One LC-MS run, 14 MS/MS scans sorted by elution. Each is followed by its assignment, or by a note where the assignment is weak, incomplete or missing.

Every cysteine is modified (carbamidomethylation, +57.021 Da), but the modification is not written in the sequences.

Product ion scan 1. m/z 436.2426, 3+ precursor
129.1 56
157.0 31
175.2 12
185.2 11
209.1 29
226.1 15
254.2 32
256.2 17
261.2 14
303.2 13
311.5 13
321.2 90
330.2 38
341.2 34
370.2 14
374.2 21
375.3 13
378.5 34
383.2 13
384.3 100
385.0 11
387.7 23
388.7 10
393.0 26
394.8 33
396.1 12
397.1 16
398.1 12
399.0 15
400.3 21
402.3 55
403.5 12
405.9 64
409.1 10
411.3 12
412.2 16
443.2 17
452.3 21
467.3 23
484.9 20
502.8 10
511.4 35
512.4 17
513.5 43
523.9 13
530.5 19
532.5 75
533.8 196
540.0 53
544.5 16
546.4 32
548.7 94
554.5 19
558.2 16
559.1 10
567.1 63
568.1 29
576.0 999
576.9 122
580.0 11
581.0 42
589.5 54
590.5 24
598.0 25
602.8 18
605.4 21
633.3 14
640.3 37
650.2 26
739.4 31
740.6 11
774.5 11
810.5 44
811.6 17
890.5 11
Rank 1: QNMDLGFKLLK
Estimated probability: 0.55
Next best: n/a
Ion assignments: 129.1: y1-H2O; 321.2: b6-H2O++; 330.2: b6++; 374.2: b3; 467.3: y8++

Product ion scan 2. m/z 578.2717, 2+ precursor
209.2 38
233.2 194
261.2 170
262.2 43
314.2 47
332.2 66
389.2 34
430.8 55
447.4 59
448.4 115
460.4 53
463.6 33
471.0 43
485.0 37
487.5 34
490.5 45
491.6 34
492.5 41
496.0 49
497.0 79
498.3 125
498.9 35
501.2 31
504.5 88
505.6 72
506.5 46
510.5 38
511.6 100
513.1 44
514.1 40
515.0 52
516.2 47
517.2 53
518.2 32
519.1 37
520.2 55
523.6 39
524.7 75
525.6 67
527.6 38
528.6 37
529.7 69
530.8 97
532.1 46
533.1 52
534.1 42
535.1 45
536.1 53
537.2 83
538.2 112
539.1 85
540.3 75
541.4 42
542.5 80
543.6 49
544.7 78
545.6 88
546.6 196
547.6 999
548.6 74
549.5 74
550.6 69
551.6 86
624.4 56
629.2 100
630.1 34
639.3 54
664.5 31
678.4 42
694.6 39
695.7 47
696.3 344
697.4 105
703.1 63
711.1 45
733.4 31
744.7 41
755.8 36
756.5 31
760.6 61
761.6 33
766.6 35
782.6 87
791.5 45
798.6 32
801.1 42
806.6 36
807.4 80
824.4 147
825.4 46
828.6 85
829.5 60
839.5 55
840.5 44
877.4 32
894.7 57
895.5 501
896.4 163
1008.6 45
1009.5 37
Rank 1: FLAQGTM[Oxidation]EDK
Estimated probability: 0.99
Next best: n/a
Cleavages seen: 6 of 9; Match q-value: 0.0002; Residues whose order the peaks leave open: M7-K10
Ion assignments: 233.2: a2; 261.2: b2; 314.2: b3-H2O; 332.2: b3; 448.4: y8++; 460.4: b4; 520.2: y4-H2O; 538.2: y4; 639.3: y5; 696.3: y6; 697.4: y6 isotope; 824.4: y7; 825.4: y7 isotope; 895.5: y8; 896.4: y8 isotope; 1008.6: y9

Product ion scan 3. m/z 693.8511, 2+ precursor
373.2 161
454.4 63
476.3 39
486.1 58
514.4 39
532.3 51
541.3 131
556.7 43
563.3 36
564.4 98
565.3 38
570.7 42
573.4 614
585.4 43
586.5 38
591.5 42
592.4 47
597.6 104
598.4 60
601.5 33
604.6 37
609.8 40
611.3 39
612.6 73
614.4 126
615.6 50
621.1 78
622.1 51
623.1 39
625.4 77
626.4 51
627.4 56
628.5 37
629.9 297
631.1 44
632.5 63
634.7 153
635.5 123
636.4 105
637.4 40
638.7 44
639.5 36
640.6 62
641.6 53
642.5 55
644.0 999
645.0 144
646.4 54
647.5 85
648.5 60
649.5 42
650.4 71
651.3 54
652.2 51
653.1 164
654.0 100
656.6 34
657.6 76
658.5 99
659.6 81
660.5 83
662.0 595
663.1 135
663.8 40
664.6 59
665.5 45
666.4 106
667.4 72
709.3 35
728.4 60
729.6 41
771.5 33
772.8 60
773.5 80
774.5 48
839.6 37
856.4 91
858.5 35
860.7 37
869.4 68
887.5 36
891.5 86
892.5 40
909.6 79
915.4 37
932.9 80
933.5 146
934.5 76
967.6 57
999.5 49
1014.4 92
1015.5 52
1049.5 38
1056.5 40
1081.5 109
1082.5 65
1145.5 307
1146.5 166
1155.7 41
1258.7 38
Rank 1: KLPDGM[Oxidation]DQLPEK
Estimated probability: 0.99
Next best: n/a
Cleavages seen: 6 of 11; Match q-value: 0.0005; Residues whose order the peaks leave open: P3-D4, G5-M6, Q8-L9, P10-K12
Ion assignments: 373.2: y3; 454.4: b4; 564.4: y10-H2O++; 573.4: y10++; 614.4: y5; 615.6: y5 isotope; 629.9: y11++; 658.5: b6; 773.5: b7; 774.5: b7 isotope; 858.5: y7-H2O; 915.4: y8-H2O; 933.5: y8; 934.5: y8 isotope; 1014.4: b9; 1015.5: b9 isotope; 1145.5: y10; 1146.5: y10 isotope; 1258.7: y11

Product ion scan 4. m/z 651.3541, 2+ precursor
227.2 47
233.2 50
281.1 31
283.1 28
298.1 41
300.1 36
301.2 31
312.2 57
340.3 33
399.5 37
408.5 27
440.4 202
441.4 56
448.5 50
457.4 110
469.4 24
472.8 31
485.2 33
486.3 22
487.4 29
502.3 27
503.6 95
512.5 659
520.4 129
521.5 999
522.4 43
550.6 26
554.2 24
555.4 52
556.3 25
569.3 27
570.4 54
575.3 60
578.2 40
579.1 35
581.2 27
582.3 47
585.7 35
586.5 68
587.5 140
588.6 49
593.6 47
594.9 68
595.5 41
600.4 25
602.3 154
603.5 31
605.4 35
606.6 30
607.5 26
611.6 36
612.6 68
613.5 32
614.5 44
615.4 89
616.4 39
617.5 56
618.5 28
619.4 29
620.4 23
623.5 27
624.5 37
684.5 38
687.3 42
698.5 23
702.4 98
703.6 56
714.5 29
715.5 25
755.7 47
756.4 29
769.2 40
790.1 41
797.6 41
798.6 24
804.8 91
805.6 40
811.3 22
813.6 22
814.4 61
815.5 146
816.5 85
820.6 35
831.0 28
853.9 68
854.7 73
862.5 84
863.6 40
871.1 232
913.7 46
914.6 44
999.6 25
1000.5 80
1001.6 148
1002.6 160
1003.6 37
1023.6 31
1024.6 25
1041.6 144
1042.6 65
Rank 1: LFPELFDHRK
Estimated probability: 0.99
Next best: n/a
Cleavages seen: 6 of 9; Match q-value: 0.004; Residues whose order the peaks leave open: L1-F2, P3-E4, R9-K10
Ion assignments: 340.3: b3-H2O; 440.4: y3; 441.4: y3 isotope; 469.4: b4-H2O; 487.4: b4; 512.5: y8-H2O++; 521.5: y8++; 555.4: y4; 556.3: y4 isotope; 600.4: b5; 702.4: y5; 703.6: y5 isotope; 815.5: y6; 816.5: y6 isotope; 862.5: b7; 863.6: b7 isotope; 999.6: b8; 1023.6: y8-H2O; 1041.6: y8; 1042.6: y8 isotope

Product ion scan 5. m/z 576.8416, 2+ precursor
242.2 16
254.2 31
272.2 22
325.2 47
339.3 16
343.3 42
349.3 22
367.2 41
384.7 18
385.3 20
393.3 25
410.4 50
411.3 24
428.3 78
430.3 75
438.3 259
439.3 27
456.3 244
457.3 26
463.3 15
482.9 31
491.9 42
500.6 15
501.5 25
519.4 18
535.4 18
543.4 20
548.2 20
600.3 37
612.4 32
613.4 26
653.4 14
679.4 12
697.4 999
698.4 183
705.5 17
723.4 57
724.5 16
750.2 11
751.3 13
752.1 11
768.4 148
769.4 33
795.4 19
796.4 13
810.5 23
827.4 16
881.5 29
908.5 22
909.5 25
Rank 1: GLTLAPGLSPAR
Estimated probability: 0.90
Next best: n/a
Cleavages seen: 8 of 11; Residues whose order the peaks leave open: G1-L2, P10-R12
Ion assignments: 254.2: b3-H2O; 272.2: b3; 325.2: y3-H2O; 343.3: y3; 349.3: y7++; 367.2: b4-H2O; 385.3: b4; 428.3: a5; 430.3: y4; 438.3: b5-H2O; 439.3: b5-H2O isotope; 456.3: b5; 457.3: b5 isotope; 491.9: y10++; 543.4: y5; 600.3: y6; 697.4: y7; 698.4: y7 isotope; 723.4: b8; 724.5: b8 isotope; 768.4: y8; 769.4: y8 isotope; 810.5: b9; 881.5: y9

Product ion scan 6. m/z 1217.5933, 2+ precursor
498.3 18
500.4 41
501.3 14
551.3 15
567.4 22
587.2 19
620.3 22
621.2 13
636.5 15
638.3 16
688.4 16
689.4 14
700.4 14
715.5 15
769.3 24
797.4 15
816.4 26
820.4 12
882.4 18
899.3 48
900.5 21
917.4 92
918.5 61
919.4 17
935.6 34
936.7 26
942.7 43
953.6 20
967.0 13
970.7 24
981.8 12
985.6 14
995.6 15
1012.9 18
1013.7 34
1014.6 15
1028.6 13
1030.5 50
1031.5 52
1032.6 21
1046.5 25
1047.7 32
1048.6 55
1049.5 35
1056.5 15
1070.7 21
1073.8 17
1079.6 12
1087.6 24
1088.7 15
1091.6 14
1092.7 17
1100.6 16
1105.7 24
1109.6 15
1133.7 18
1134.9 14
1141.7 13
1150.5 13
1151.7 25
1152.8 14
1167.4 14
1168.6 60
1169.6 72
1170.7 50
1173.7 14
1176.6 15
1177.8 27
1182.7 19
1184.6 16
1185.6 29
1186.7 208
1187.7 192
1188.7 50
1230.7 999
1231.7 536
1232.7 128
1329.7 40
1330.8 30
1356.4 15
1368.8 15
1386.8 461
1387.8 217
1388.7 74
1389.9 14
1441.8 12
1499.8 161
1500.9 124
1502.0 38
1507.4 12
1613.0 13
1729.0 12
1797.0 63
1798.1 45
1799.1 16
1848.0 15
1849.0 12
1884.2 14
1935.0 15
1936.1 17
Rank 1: SFNSDSPSIIGVPSETQTSPVER
Estimated probability: 0.99
Next best: n/a
Cleavages seen: 9 of 22; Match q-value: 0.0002; Residues whose order the peaks leave open: S1-D5, P7-I9, P13-S14, E15-T16, Q17-S19, P20-R23
Ion assignments: 500.4: y4; 501.3: y4 isotope; 620.3: b6-H2O; 816.4: y7; 899.3: y17++; 917.4: b9-H2O; 935.6: b9; 936.7: b9 isotope; 942.7: y18++; 1030.5: b10-H2O; 1031.5: b10-NH3; 1032.6: b10-NH3 isotope; 1046.5: y9; 1048.6: b10; 1049.5: b10 isotope; 1087.6: b11-H2O; 1088.7: b11-H2O isotope; 1105.7: b11; 1186.7: b12-H2O; 1187.7: b12-H2O isotope; 1230.7: y11; 1231.7: y11 isotope; 1329.7: y12; 1330.8: y12 isotope; 1386.8: y13; 1387.8: y13 isotope; 1388.7: b14; 1389.9: b14 isotope; 1499.8: y14; 1500.9: y14 isotope; 1797.0: y17; 1798.1: y17 isotope

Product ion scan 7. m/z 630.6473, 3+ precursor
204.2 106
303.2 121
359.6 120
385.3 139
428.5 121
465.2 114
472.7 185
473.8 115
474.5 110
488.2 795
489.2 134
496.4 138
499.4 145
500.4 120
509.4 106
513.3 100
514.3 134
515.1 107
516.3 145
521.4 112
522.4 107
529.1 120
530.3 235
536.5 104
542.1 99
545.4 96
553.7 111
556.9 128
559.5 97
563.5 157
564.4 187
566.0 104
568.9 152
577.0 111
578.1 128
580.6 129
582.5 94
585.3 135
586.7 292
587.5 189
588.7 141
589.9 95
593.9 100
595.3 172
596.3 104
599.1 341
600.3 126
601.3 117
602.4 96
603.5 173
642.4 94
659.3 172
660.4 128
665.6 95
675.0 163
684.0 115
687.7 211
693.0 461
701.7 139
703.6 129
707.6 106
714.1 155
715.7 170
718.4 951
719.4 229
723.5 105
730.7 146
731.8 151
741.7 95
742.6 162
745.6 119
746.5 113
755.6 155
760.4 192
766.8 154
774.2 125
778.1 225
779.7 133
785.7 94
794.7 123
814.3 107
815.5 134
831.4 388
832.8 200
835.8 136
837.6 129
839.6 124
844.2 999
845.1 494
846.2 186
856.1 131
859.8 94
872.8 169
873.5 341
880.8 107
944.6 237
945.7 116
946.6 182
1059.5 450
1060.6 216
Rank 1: LAENACTLADLTEGQVGK
Estimated probability: 0.99
Next best: n/a
Cleavages seen: 11 of 17; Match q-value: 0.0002; Residues whose order the peaks leave open: L1-A5, T12-E13, G17-K18
Ion assignments: 204.2: y2; 303.2: y3; 488.2: y5; 489.2: y5 isotope; 499.4: b5; 509.4: y10++; 530.3: b10++; 566.0: y11++; 659.3: b6; 693.0: b13-H2O++; 718.4: y7; 719.4: y7 isotope; 730.7: b14++; 760.4: b7; 794.7: b15++; 831.4: y8; 844.2: b16++; 873.5: b8; 944.6: b9; 945.7: b9 isotope; 946.6: y9; 1059.5: b10; 1060.6: b10 isotope

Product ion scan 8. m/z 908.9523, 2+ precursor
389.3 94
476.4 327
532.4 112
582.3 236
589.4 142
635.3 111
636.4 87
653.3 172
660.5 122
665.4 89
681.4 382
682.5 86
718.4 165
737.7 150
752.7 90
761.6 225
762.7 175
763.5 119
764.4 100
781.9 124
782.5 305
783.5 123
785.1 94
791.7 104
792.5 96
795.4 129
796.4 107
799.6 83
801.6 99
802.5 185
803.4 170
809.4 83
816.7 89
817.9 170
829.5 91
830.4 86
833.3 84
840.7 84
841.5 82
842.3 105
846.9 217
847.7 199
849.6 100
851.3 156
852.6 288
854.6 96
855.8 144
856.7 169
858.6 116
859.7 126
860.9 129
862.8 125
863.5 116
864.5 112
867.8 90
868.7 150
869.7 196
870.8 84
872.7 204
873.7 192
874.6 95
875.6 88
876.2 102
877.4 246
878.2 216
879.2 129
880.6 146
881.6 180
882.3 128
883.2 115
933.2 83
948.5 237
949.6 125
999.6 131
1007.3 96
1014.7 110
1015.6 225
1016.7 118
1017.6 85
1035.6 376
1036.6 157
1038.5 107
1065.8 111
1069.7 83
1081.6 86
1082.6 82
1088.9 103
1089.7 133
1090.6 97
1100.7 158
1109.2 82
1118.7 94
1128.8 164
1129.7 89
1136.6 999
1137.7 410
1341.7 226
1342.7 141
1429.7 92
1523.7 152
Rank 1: [Gln->pyro-Glu]-QAINDGVTSTEELSITR
Estimated probability: 0.99
Next best: n/a
Cleavages seen: 9 of 16; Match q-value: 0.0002; Residues whose order the peaks leave open: Q1-I3, N4-G6, T10-E11, I15-R17
Ion assignments: 389.3: y3; 476.4: y4; 582.3: b6; 589.4: y5; 681.4: b7; 682.5: b7 isotope; 718.4: y6; 761.6: y14++; 782.5: b8; 783.5: b8 isotope; 829.5: y7-H2O; 948.5: y8; 949.6: y8 isotope; 1035.6: y9; 1036.6: y9 isotope; 1136.6: y10; 1137.7: y10 isotope; 1341.7: b13; 1342.7: b13 isotope

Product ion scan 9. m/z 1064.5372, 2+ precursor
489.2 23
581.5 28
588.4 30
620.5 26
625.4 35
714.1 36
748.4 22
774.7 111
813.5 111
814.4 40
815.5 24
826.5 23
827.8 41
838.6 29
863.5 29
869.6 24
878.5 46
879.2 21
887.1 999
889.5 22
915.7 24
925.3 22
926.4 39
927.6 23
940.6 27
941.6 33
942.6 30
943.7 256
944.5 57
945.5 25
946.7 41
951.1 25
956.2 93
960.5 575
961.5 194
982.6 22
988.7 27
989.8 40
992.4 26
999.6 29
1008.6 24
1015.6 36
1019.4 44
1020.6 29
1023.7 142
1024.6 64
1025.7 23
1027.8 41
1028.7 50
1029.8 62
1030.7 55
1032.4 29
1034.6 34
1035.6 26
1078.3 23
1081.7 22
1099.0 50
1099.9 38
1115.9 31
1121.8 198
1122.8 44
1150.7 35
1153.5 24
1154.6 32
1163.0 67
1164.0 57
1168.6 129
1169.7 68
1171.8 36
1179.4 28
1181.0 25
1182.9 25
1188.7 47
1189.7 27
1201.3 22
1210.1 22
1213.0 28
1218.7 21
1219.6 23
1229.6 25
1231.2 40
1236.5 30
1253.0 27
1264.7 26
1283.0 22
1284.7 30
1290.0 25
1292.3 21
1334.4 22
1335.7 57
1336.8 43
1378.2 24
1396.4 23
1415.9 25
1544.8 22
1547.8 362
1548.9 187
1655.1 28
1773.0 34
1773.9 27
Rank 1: LEIPQPDFEVPGADCLLSK
Estimated probability: 0.99
Next best: n/a
Cleavages seen: 8 of 18; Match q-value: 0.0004; Residues whose order the peaks leave open: L1-E2, P4-Q5, P6-D7, E9-V10, G12-D14, C15-K19
Ion assignments: 581.5: b5; 620.5: y5; 774.7: y14++; 863.5: y8; 887.1: y16++; 940.6: b8; 943.7: y17++; 960.5: y9; 961.5: y9 isotope; 1150.7: b10-H2O; 1168.6: b10; 1169.7: b10 isotope; 1188.7: y11; 1189.7: y11 isotope; 1335.7: y12; 1336.8: y12 isotope; 1547.8: y14; 1548.9: y14 isotope; 1773.0: y16; 1773.9: y16 isotope

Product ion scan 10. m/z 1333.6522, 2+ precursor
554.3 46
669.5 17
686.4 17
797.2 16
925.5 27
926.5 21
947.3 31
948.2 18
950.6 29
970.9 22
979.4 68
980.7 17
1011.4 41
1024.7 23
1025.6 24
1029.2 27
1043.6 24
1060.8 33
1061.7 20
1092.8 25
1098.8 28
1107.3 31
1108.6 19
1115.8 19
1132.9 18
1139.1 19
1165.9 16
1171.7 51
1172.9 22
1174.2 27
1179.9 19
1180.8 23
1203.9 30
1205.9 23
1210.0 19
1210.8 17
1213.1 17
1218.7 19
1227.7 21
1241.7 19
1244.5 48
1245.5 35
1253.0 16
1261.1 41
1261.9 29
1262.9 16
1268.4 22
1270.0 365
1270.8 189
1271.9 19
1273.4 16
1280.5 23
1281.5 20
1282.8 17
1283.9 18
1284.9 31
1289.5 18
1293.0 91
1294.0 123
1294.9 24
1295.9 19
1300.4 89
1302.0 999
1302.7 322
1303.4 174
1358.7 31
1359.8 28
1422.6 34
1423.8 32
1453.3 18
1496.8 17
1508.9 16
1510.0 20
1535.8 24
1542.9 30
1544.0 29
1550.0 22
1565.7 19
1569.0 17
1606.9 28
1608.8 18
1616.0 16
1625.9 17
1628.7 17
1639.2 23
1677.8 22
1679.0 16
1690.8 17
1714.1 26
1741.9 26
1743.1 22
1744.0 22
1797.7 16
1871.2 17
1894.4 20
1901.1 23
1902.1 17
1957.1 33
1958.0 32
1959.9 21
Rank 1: AIANLYGPLM[Oxidation]ALNHM[Oxidation]VQQDYFPK
Estimated probability: 0.90
Next best: n/a
Cleavages seen: 7 of 22; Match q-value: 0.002; Residues whose order the peaks leave open: A1-M10, M15-V16, Q17-D19, Y20-K23
Ion assignments: 554.3: y4; 925.5: y7; 926.5: y7 isotope; 1043.6: b10-NH3; 1171.7: y9; 1172.9: y9 isotope; 1227.7: b12-NH3; 1244.5: b12; 1245.5: b12 isotope; 1358.7: b13; 1359.8: b13 isotope; 1422.6: y11; 1423.8: y11 isotope; 1535.8: y12; 1606.9: y13; 1741.9: b16; 1743.1: b16 isotope

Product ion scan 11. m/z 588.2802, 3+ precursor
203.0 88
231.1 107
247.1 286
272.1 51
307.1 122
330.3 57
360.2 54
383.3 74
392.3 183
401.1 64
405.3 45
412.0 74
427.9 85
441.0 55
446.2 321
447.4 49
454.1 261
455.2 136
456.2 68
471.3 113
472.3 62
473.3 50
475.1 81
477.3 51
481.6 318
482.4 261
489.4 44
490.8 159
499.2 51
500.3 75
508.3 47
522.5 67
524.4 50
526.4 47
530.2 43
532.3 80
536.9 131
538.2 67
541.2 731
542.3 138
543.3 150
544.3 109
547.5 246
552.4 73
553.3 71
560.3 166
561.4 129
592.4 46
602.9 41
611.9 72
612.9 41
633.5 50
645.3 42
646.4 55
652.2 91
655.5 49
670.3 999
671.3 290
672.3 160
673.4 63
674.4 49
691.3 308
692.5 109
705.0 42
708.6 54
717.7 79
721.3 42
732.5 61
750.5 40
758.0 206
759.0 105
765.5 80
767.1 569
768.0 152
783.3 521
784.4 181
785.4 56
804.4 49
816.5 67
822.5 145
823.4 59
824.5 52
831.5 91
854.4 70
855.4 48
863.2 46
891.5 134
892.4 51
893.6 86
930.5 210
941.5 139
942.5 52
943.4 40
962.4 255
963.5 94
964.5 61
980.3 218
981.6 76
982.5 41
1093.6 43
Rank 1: MVVTFLMSALESM[Oxidation]CK
Estimated probability: 0.99
Next best: n/a
Cleavages seen: 11 of 14; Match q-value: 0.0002; Residues whose order the peaks leave open: T4-L6, C14-K15
Ion assignments: 203.0: a2; 231.1: b2; 307.1: y2; 330.3: b3; 392.3: y6++; 427.9: y7++; 446.2: b8-H2O++; 454.1: y3; 471.3: y8++; 490.8: b9++; 536.9: y9++; 541.2: y4; 542.3: y4 isotope; 547.5: b10++; 560.3: b5-H2O; 652.2: y5-H2O; 670.3: y5; 671.3: y5 isotope; 691.3: b6; 692.5: b6 isotope; 767.1: y13++; 783.3: y6; 784.4: y6 isotope; 804.4: b7-H2O; 816.5: y14++; 822.5: b7; 823.4: b7 isotope; 854.4: y7; 855.4: y7 isotope; 941.5: y8; 942.5: y8 isotope; 962.4: b9-H2O; 963.5: b9-H2O isotope; 980.3: b9; 1093.6: b10

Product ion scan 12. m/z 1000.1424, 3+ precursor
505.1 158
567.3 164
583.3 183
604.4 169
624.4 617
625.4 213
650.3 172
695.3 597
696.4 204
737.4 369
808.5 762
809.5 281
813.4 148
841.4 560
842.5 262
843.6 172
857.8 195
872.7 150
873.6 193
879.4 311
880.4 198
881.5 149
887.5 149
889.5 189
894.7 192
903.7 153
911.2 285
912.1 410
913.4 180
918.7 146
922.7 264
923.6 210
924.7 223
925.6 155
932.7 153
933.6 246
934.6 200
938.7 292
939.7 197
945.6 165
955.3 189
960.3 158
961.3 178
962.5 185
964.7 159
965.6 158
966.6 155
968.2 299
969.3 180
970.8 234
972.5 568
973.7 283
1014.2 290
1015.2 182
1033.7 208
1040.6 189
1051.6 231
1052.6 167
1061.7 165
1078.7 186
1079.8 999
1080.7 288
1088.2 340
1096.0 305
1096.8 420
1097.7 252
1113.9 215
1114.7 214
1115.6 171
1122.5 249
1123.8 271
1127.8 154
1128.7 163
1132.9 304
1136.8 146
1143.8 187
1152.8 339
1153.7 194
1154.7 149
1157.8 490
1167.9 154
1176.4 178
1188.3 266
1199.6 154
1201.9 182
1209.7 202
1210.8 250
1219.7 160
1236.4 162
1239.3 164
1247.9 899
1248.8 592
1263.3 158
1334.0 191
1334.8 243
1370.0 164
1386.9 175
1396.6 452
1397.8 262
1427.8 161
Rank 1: EFDLPPAAMPNTENVYSQWLAGYAASR
Estimated probability: 0.90
Next best: n/a
Cleavages seen: 10 of 26; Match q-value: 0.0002; Residues whose order the peaks leave open: E1-L4, P5-A8, P10-Y16, Q18-W19, Y23-A24, A25-R27
Ion assignments: 567.3: y5; 624.4: y6; 625.4: y6 isotope; 695.3: y7; 696.4: y7 isotope; 808.5: y8; 809.5: y8 isotope; 841.4: b8; 842.5: b8 isotope; 972.5: b9; 973.7: b9 isotope; 1014.2: y18++; 1051.6: b10-H2O; 1052.6: b10-H2O isotope; 1079.8: y19++; 1096.0: b19++; 1122.5: y10; 1152.8: b20++; 1188.3: b21++; 1209.7: y11; 1247.9: y23++; 1334.0: b24++

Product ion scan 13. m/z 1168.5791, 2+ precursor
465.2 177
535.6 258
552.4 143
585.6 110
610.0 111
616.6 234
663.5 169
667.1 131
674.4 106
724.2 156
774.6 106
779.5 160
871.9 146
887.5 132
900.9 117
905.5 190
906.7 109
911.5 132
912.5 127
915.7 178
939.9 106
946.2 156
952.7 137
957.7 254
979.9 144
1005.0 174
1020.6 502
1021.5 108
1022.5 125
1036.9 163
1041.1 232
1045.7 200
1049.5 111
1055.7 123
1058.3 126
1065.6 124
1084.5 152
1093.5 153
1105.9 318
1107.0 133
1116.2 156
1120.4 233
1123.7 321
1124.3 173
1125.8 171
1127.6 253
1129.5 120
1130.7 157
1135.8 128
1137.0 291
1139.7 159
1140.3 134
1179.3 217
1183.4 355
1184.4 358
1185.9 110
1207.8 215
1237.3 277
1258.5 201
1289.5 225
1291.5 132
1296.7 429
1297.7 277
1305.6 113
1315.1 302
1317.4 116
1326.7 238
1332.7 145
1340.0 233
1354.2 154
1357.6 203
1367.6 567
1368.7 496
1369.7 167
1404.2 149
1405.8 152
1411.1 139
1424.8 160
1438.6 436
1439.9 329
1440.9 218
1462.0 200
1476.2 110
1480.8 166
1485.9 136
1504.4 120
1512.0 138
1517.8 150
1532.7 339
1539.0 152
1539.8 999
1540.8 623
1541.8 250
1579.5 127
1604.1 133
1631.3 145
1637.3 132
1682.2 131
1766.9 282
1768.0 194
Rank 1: VDGANINITAAIYDEIQQEMK
Estimated probability: 0.99
Next best: n/a
Cleavages seen: 9 of 20; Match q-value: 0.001; Residues whose order the peaks leave open: V1-I6, N7-I8, E15-I16, Q17-K21
Ion assignments: 552.4: b6-H2O; 663.5: y5; 779.5: b8-H2O; 905.5: y7; 906.7: y7 isotope; 1020.6: y8; 1021.5: y8 isotope; 1022.5: b11-H2O; 1183.4: y9; 1296.7: y10; 1297.7: y10 isotope; 1367.6: y11; 1368.7: y11 isotope; 1438.6: y12; 1539.8: y13; 1540.8: y13 isotope; 1766.9: y15; 1768.0: y15 isotope

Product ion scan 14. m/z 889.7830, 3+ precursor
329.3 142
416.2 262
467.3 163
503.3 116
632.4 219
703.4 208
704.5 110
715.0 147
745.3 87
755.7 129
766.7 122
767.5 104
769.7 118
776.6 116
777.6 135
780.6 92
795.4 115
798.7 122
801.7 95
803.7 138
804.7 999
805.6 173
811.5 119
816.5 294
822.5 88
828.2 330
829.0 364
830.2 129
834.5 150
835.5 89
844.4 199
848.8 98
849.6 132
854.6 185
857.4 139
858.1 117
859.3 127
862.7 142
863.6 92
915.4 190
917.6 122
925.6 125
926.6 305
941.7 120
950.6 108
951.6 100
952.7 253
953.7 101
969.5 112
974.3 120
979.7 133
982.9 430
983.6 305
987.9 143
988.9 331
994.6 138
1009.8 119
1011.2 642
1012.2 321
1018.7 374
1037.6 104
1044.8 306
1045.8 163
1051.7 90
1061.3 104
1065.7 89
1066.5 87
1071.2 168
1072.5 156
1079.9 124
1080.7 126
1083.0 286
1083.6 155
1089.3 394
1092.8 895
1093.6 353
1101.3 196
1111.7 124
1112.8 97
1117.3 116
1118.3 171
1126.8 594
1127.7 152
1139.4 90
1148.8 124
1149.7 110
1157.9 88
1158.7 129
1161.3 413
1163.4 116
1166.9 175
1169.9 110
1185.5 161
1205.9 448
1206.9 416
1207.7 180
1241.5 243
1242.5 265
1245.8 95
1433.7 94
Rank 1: TLEFPFVNGSAEIM[Oxidation]SLVLAESSPGR
Estimated probability: 0.90
Next best: n/a
Cleavages seen: 10 of 24; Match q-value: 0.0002; Residues whose order the peaks leave open: T1-F4, P5-V7, N8-S10, A11-L16, P23-R25
Ion assignments: 329.3: y3; 416.2: y4; 503.3: y5; 632.4: y6; 703.4: y7; 704.5: y7 isotope; 816.5: y8; 834.5: b7; 835.5: b7 isotope; 915.4: y9; 917.6: y18++ or b17-H2O++; 926.6: b17++; 982.9: b18++; 1018.7: b19++; 1089.3: y21++; 1092.8: b10; 1126.8: b21++; 1161.3: b22-H2O++

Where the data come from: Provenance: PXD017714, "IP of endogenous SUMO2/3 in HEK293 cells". The sample was sourced from Homo sapiens. The study identifies endogenously SUMO2/3-modified proteins in HEK293 cells with tetracycline-induced BirA*-glucocorticoid receptor expression. Cells were treated with dexamethasone or ethanol vehicle, combined with heat shock (43 °C) or normal temperature (37 °C), in two biological replicates, and a normal IgG immunoprecipitation served as control. Proteins were cut into peptides with trypsin. Instrument and fragmentation method: LTQ Orbitrap Elite, CID. Fragment masses are of low resolution, good to about 0.5 m/z.